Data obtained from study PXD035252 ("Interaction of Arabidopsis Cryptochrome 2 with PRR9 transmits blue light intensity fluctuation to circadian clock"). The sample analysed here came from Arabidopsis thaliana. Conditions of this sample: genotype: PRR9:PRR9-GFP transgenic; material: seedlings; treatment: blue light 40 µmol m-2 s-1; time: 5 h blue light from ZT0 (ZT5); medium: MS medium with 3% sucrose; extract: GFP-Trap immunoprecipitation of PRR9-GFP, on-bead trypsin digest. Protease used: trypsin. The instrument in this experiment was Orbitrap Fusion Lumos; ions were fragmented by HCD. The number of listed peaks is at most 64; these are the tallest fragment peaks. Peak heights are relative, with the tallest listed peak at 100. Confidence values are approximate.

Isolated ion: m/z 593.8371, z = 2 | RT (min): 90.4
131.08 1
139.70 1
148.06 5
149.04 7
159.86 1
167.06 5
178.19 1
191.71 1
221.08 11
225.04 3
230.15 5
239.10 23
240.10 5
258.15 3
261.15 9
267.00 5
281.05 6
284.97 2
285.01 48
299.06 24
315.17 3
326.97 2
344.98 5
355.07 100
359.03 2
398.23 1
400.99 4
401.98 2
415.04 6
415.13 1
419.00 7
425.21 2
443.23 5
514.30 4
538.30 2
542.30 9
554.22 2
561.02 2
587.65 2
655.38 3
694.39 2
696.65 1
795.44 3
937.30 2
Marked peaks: 148.06: y1 +E, 261.15: y2 +L, 258.15: b2 +[+57.0215]-TV, 315.17: b3 +G, 443.23: b5 +AG, 542.30: b6 +V, 655.38: b7 +I, 425.21: b5-H2O, 694.39: b8-H2O, 795.44: b9-H2O, 131.08: a1, 230.15: a2, 514.30: a6
Candidates, best first:
* [+57.0215]-TVGAGVIGTILE (low, 40%)
* none of these (low, 60%)
Measured neutral mass: 1185.660 Da